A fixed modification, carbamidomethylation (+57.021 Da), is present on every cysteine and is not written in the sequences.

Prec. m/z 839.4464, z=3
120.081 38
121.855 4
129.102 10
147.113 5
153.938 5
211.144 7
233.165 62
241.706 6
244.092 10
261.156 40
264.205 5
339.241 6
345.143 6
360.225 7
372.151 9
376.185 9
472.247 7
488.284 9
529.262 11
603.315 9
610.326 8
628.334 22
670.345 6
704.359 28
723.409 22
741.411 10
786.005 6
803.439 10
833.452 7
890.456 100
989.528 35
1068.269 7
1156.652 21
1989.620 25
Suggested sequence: FLDESIKPIINEQVSVTDQVNK
Match probability: 99%
Modified residues: none; Chemical formula: C111H182N28O38; Calculated monoisotopic mass: 2515.3170 Da; Share of listed intensity explained: 75%; Observed mass: 2515.317 Da; Residues the ladder does not order: F1-L2, E4-K7, P8-I10, N11-Q13, V20-N21
Marked peaks: y1 +K at 147.113, y3 +VN at 360.225, y4 +Q at 488.284, y5 +D at 603.315, y6 +T at 704.359, y7 +V at 803.439, y8 +S at 890.456, y9 +V at 989.528, b2 +FL at 261.156, b3 +D at 376.185, b7 at 833.452, b10 +PII at 1156.652, y1-H2O at 129.102, a2 at 233.165, int. PI at 211.144, int. NE at 244.092, int. IKP at 339.241, int. TDQ at 345.143, int. NEQ at 372.151, F immonium at 120.081

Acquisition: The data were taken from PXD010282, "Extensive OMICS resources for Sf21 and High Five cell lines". Species listed for the study: Spodoptera frugiperda and Trichoplusia ni. Conditions of this sample: strain: High Five; material: cells; extract: tryptic peptides, high pH reversed-phase prefractionated; method: MaxQuant Andromeda peak list, HCD FTMS. The digesting enzyme was trypsin. Where isotope peaks gave a fragment's charge, it was converted to its singly charged m/z.